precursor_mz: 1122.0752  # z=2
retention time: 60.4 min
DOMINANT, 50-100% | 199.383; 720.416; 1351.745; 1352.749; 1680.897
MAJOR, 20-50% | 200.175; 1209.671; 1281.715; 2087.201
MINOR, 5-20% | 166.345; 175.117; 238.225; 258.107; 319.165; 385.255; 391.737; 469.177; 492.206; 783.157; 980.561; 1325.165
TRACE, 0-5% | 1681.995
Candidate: AYQEASEIAATQLFPTHPIR, probability 90%
Matched intensity: 64%
Cleavages seen: 8 of 19
Protein: 14-3-3 epsilon (Q9U491)
Residues: 151-170
Measured neutral mass: 2242.136 Da
Residues whose order the peaks leave open: A1-E4, S6-I8, T11-Q12, L13-F14, P15-H17, P18-I19
Annotated peaks:
mz,ion
175.117,y1+
258.107,internal-QE
385.255,y3+
492.206,b4+
720.416,y6+
980.561,y8+
1209.671,y10+
1351.745,y12+
1352.749,y12+ isotope
1680.897,y15+

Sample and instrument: The sample was sourced from Schistosoma mansoni. Sample conditions: material: esophageal fragment of adult worm; time: adult, 45 days after mouse infection. The proteins were cleaved with trypsin. The instrument used was Q Exactive HF.